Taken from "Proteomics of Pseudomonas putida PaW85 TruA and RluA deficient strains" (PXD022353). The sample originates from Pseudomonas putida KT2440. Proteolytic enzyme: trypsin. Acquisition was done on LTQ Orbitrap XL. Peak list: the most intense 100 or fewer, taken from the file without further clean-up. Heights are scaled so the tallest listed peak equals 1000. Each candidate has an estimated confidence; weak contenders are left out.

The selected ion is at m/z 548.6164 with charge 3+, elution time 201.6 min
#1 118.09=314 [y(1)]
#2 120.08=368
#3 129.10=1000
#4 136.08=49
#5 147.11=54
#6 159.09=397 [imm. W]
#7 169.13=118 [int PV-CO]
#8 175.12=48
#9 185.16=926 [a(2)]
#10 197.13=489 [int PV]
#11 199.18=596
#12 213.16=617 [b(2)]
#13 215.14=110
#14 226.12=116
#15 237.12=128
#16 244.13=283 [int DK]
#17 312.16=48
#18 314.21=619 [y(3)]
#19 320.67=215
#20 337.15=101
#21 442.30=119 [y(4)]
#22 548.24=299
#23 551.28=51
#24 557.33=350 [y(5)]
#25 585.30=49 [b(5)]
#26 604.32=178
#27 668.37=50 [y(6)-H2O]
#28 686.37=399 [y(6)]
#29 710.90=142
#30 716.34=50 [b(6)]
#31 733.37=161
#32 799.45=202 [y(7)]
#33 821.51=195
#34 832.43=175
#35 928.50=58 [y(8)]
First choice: VLADWMELEDKPVV (confidence 0.99)
Error: -0.2 ppm; Matched intensity: 56%; Bond coverage: 9 of 13; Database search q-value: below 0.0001; Measured neutral mass: 1642.827 Da; Order taken from the database: V1-L2, A3-W5, P12-V13